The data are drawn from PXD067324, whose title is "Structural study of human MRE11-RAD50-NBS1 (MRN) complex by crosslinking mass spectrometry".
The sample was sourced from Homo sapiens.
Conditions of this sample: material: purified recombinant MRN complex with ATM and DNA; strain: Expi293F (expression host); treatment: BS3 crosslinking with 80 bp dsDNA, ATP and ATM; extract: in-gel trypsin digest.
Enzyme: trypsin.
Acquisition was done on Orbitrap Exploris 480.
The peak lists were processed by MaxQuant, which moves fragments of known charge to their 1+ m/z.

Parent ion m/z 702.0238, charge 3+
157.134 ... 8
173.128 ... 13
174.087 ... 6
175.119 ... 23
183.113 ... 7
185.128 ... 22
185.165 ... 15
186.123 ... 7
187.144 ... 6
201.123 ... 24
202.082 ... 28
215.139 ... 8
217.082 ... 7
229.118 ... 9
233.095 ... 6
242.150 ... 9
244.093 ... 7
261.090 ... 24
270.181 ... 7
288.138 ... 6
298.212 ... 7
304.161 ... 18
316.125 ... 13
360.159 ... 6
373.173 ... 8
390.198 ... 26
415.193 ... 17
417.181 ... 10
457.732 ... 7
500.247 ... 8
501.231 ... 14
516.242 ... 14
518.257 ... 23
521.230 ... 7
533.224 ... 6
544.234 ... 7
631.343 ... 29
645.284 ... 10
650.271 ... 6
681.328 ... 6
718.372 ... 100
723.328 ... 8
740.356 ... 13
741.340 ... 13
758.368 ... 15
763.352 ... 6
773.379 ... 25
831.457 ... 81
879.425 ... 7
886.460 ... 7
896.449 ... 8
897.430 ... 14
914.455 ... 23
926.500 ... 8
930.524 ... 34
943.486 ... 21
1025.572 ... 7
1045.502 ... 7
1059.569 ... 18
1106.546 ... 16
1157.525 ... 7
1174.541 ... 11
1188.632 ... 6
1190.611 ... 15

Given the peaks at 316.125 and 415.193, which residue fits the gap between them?
For a gap of 99.068, the match is valine (V), with residue mass 99.068.

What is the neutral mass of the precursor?
Neutral mass = 3 × (m/z − 1.00728) = 2103.050 Da.

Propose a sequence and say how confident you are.
  NSNVETLK[Formyl]MEVISLQNEK (prob. 90%)

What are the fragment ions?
{"173.128": "internal IS-CO", "174.087": "a2", "183.113": "internal IS-H2O", "187.144": "internal TL-CO", "201.123": "internal IS", "202.082": "b2", "215.139": "internal TL", "229.118": "internal VE", "233.095": "internal ME-CO", "242.150": "internal LQ", "244.093": "internal NE", "261.090": "internal ME", "270.181": "internal LK[Formyl]", "288.138": "internal K[Formyl]M", "316.125": "b3", "360.159": "internal MEV", "373.173": "y3-NH3", "390.198": "y3", "415.193": "b4", "417.181": "internal K[Formyl]ME", "457.732": "b8++", "500.247": "y4-H2O", "501.231": "y4-NH3", "516.242": "a5", "518.257": "y4", "544.234": "b5", "631.343": "y5", "645.284": "b6", "718.372": "y6", "740.356": "b7-H2O", "741.340": "b7-NH3", "758.368": "b7", "831.457": "y7", "886.460": "y15-NH3++", "896.449": "b8-H2O", "897.430": "b8-NH3", "914.455": "b8", "930.524": "y8", "943.486": "y16-NH3++", "1045.502": "b9", "1059.569": "y9", "1174.541": "b10", "1190.611": "y10"}